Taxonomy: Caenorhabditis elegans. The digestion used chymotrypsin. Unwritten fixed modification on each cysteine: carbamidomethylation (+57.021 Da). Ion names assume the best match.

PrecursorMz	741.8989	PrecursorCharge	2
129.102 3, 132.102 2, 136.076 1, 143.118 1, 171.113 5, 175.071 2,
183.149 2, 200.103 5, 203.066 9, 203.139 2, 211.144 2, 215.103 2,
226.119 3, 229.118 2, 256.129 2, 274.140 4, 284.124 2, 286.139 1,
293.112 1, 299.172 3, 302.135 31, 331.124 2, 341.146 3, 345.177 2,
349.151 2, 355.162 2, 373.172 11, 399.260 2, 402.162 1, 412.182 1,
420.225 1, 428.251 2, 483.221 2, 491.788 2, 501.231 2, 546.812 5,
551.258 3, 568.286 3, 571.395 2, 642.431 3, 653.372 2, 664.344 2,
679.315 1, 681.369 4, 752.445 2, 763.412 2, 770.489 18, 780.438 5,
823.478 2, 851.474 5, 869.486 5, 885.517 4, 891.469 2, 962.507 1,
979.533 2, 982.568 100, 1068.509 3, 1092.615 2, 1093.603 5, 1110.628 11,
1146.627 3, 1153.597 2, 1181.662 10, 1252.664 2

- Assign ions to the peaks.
  y9 (982.568) | b3 (302.135) | y7 (770.489) | b4 (373.172) | y10 (1110.628) | y11 (1181.662) | b2 (203.066) | y10-17 (1093.603) | y10-18^2+ (546.812) | internal AQ (200.103) | internal VA (171.113) | a3 (274.140) | y8 (885.517) | internal PDQARI (681.369) | internal PDQAR (568.286) | y6 (642.431) | internal QP (226.119) | internal VAQ (299.172) | b10 (1068.509) | internal QPD (341.146) | y2 (203.139) | y5 (571.395) | a4 (345.177) | b5 (501.231) | a2 (175.071) | b3-18 (284.124) | y10-18 (1092.615) | b5-18 (483.221) | internal DV (215.103) | b4-18 (355.162) | y1 (132.102) | y9^2+ (491.788) | internal AQPD (412.182) | internal DVA (286.139) | internal VA-28 (143.118)

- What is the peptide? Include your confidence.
  SDVAQPDQARIVAL
How sure: confident
Close rivals: n/a

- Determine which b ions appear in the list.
  b2, b3, b4, b5 and b10.

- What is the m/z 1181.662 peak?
  For m/z 1181.662, the assignment is y11: the last 11 residues (AQPDQARIVAL), charge 1+.

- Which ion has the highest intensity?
  The ion at m/z 982.568 is y9, corresponding to the last 9 residues (PDQARIVAL), charge 1+.